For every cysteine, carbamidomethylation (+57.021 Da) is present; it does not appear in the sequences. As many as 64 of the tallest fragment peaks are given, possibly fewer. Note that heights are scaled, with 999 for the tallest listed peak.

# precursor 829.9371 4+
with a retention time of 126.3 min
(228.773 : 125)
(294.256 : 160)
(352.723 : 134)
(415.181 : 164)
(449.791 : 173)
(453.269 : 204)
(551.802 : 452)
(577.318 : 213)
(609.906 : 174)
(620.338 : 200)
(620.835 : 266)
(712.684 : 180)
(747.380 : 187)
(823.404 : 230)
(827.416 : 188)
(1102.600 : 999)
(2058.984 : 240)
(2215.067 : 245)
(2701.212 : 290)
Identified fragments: 577.318 y5+ | 1102.600 y10+ | 551.802 y10++ | 827.416 b16++ | 415.181 internal LDAD
Call: GHHVAQ(+0.98)LDPLGILDADLDSFVPSDLITTIDK
Posterior probability: 0.25
Competing matches: GHHVAQLDPLGILDADLDSFVPSDLITTIDK selected as M+1 (0.25)

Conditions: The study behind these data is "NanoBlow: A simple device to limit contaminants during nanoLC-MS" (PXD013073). The biological source of the sample is Mus musculus. Recorded for this sample: material: brain tryptic digest; dose: 100 ng peptide injected. The protein sample was treated with trypsin for digestion. Instrument used: Q Exactive. Fragmentation used: HCD.